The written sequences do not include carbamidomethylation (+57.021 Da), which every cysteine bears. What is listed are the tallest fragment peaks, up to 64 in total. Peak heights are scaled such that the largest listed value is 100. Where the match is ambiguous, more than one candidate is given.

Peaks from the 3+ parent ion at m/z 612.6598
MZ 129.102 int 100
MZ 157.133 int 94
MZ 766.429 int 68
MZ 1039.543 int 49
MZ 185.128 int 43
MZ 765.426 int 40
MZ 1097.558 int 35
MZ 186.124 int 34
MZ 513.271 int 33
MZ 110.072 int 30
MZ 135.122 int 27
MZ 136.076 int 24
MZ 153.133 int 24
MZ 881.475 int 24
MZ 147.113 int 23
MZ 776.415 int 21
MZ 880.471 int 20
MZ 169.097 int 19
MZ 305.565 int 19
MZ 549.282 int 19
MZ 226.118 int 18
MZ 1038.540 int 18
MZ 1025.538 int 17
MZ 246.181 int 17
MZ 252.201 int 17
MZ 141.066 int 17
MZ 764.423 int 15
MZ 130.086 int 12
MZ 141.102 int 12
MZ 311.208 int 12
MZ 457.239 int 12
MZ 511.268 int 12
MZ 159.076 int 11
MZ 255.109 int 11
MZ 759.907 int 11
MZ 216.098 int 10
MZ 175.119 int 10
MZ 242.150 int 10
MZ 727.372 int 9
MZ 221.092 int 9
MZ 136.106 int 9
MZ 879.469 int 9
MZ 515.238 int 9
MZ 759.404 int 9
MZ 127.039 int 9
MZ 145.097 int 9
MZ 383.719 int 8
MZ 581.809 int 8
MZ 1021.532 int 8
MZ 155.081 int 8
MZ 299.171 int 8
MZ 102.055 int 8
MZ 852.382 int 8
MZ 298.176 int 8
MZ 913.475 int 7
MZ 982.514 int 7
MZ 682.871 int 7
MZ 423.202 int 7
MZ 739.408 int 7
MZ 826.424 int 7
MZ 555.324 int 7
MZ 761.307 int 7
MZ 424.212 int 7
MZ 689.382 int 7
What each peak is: immonium E (102.055) | immonium H (110.072) | y1-H2O (129.102) | y1-NH3 (130.086) | y1 (147.113) | b2-NH3 (169.097) | b2 (186.124) | GPA internal (226.118) | y2 (246.181) | LPS internal (298.176) | y8²⁺ (457.239) | y10²⁺ (549.282) | y6 (689.382) | b8 (739.408) | y7 (776.415) | y8 (913.475) | y10 (1097.558)
Assignment: GKSQGPALPSHSLSNEVK
Chance of being right: 90%
Modifications: none
Elemental formula: C78H130N24O27
Mass error: +2.1 ppm
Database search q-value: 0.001
Protein: Matrix extracellular phosphoglycoprotein (Mepe, Q8K4L6)
Location: 364-381
Species: Mus musculus
Precursor neutral mass: 1834.958 Da
Order taken from the database: G1-K2, S3-L8, P9-S10, L13-E16

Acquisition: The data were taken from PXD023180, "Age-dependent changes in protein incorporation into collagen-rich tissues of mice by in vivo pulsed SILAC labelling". Organism(s): Mus musculus. Sample conditions: treatment: pulsed SILAC heavy lysine diet. The enzyme used for digestion was trypsin. Spectra were acquired by HCD fragmentation.